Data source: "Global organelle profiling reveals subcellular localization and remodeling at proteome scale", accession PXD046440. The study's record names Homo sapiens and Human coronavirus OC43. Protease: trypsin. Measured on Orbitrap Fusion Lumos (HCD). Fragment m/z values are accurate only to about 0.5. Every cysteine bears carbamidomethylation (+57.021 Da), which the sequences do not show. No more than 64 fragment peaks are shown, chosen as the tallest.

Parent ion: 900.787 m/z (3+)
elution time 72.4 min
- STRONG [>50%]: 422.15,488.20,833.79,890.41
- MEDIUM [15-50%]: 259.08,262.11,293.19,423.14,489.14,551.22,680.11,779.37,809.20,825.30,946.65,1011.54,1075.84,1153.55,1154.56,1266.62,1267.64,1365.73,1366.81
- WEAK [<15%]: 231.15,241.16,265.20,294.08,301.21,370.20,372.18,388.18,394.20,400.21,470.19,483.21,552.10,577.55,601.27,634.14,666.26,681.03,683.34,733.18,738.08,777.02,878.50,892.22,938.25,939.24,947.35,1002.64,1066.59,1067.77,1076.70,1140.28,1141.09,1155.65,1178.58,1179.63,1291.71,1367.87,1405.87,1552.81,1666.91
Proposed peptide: (-17.03)-QFYEEELINSVVISQLSHIPEDK
Match probability: 99%
Modifications: cyclisation to pyroglutamate on the N-terminus; Calculated mass: 2699.3330 Da; Intensity explained: 72%; Bond coverage: 16 of 22; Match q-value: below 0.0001; Protein: Tuberin (TSC2, P49815); Location: 478-500; Taxon: Homo sapiens; Measured neutral mass: 2699.339 Da; Residues whose order the peaks leave open: Q1-F2, N9-S10, Q15-L16, S17-H18, P20-E21, D22-K23
Ion assignments:
m/z 262.11: y2 +DK
m/z 488.20: y4 +PE
m/z 601.27: y5 +I
m/z 301.21: y5^2
m/z 825.30: y7 +SH
m/z 1066.59: y9 +QL
m/z 1153.55: y10 +S
m/z 577.55: y10^2
m/z 1266.62: y11 +I
m/z 634.14: y11^2
m/z 1365.73: y12 +V
m/z 683.34: y12^2
m/z 733.18: y13^2 +V
m/z 833.79: y15^2 +NS
m/z 890.41: y16^2 +I
m/z 946.65: y17^2 +L
m/z 1011.54: y18^2 +E
m/z 1075.84: y19^2 +E
m/z 1140.28: y20^2 +E
m/z 259.08: b2 +(-17.03)-QF
m/z 422.15: b3 +Y
m/z 551.22: b4 +E
m/z 680.11: b5 +E
m/z 809.20: b6 +E
m/z 470.19: y4-H2O
m/z 241.16: b2-H2O
m/z 231.15: a2
m/z 394.20: a3
m/z 423.14: b3+i
m/z 489.14: y4+i
m/z 552.10: b4+i
m/z 681.03: b5+i
m/z 1154.56: y10+i
m/z 1267.64: y11+i
m/z 1366.81: y12+i